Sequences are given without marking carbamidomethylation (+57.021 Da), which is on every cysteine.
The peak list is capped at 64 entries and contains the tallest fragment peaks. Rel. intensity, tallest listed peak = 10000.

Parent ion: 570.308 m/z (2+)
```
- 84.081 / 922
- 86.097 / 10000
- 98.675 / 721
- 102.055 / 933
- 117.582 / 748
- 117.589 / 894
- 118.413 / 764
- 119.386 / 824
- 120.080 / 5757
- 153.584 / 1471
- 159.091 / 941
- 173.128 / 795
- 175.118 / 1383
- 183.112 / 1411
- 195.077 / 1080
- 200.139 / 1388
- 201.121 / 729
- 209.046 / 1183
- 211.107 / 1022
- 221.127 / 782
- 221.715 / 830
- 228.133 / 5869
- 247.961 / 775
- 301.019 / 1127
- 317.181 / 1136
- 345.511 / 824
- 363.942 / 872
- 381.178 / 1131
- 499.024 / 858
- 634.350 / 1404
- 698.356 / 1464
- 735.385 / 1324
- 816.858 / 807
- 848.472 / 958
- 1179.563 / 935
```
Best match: LNLTFAVM(+15.99)SK (high)
Mods: oxidation on M8
Elemental formula: C51H86N12O15S
Monoisotopic mass: 1138.6056 Da
Explained intensity: 53%
Bond coverage: 3 of 9
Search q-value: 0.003
Species: Nitrospira moscoviensis
Measured neutral mass: 1138.601 Da
Ions assigned: 84.081 is Imm-K-NH3; 86.097 is Imm-L/I; 120.080 is Imm-F; 200.139 is a2; 211.107 is b2-NH3; 228.133 is b2; 317.181 is y3-CH4SO; 381.178 is y3; 698.356 is y6

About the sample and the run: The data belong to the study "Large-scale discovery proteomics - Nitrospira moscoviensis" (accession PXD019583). Sampled organism(s): Nitrospira moscoviensis. Sample details: run type: fraction series; strain: M-1; genome: NZ_CP011801.1; material: cells; medium: NOB mineral salts medium with nitrite; setting: membrane bioreactor, steady state; extract: soluble protein fraction, high pH reversed-phase fractionated; fraction: high pH fraction 7. Peptides were generated by digestion with trypsin. Spectrometer: Q Exactive.